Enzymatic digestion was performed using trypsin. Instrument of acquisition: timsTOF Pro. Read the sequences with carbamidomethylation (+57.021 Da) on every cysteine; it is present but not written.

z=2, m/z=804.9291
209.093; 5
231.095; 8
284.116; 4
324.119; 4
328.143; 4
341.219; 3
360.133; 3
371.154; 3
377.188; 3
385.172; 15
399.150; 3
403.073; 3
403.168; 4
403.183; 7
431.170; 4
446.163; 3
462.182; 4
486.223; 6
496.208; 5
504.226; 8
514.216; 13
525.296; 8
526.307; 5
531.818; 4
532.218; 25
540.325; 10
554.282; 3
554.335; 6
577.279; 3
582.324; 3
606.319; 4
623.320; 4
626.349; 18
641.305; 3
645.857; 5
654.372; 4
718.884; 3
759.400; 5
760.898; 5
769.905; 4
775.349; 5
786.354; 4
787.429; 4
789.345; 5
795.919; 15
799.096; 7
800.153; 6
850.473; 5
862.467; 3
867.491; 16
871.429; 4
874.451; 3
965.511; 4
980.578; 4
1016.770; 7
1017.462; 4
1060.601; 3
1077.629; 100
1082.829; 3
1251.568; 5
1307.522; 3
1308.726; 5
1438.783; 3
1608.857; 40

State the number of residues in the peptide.
Number of residues: 15.

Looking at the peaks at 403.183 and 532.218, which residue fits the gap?
Measured gap 129.035 versus residue mass 129.043: a match to glutamate (E).

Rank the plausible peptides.
ATETEPIQITPSPPK [very strong, 99%]

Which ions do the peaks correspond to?
y10: 1077.63
prec: 1608.86
b5: 532.22
y6: 626.35
y8: 867.49
b4-H2O: 385.17
prec-H2O^2: 795.92
b5-H2O: 514.22
y5: 525.30
internal TE: 231.10
a5: 504.23
b4: 403.18
y14-NH3^2: 760.90
y12-NH3^2: 645.86
y8-NH3: 850.47
y12^2: 654.37
y9: 980.58
y10-NH3: 1060.60
y13^2: 718.88
y3: 341.22

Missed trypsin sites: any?
No missed sites.

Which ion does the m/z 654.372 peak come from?
m/z 654.372, ion y12^2, the last 12 residues (TEPIQITPSPPK), charge 2+.

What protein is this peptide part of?
Lipoprotein (SAMN05444388_105166, A0A1M5NY67), residues 21 to 35.

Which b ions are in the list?
b4 and b5.